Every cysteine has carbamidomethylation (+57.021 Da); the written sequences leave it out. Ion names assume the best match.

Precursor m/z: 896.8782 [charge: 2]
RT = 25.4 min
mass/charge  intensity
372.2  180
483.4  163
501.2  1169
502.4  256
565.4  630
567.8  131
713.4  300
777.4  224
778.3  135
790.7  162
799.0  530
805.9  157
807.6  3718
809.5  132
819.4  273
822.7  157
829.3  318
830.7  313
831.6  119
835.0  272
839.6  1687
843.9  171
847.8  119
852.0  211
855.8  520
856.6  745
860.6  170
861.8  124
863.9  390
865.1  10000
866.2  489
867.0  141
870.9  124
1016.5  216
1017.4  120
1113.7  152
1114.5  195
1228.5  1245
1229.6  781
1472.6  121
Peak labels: 565.4 y4+; 777.4 y6+ +PD; 839.6 y13++; 1016.5 b8+; 1228.5 b10+ +PD; 830.7 y13-H2O++; 778.3 y6+ isotope; 1017.4 b8+ isotope; 1229.6 b10+ isotope
Top hit: DGVCYHQRPDENM(+15.99)R
Reliability: 90%
Next best: none
Mods: oxidation on M13 | Precursor mass error: +0.1 ppm | Precursor neutral mass: 1791.742 Da

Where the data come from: The sample comes from Sus scrofa domesticus. Conditions of this sample: strain: Pietrain; material: epididymal spermatozoa; health: mature fertile; fraction: gel band 16; extract: SDS extraction, SDS-PAGE in-gel tryptic digest. The digesting enzyme was trypsin. Tandem mass spectra were obtained on LTQ Orbitrap Velos by means of CID fragmentation. The fragment scans are low resolution (about ±0.5 m/z).